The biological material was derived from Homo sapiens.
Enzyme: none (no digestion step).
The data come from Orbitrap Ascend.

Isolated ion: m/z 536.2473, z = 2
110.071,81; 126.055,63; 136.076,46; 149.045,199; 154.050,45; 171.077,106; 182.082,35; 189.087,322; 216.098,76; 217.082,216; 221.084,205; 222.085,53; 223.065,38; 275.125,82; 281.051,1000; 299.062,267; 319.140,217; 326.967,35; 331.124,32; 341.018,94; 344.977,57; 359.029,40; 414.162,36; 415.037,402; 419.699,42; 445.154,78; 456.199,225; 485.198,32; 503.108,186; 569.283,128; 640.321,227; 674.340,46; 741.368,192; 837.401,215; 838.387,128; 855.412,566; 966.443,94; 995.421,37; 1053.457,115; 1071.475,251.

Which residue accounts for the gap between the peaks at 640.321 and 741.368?
The difference is 101.047, which corresponds to threonine (T), residue mass 101.048.

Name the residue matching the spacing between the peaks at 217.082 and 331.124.
With a residue mass of 114.043, asparagine (N) matches the gap of 114.042.

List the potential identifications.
{"SENTAIHHY": 0.99}

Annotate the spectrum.
110.071 -> Imm-H; 136.076 -> Imm-Y; 182.082 -> y1; 189.087 -> a2; 216.098 -> int(NT); 217.082 -> b2; 275.125 -> int(HH); 319.140 -> y2; 331.124 -> b3; 414.162 -> b4-H2O; 419.699 -> y7-NH3++; 456.199 -> y3; 485.198 -> b5-H2O; 569.283 -> y4; 640.321 -> y5; 741.368 -> y6; 837.401 -> y7-H2O; 838.387 -> y7-NH3; 855.412 -> y7; 966.443 -> y8-H2O

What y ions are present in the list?
y1, y2, y3, y4, y5, y6 and y7.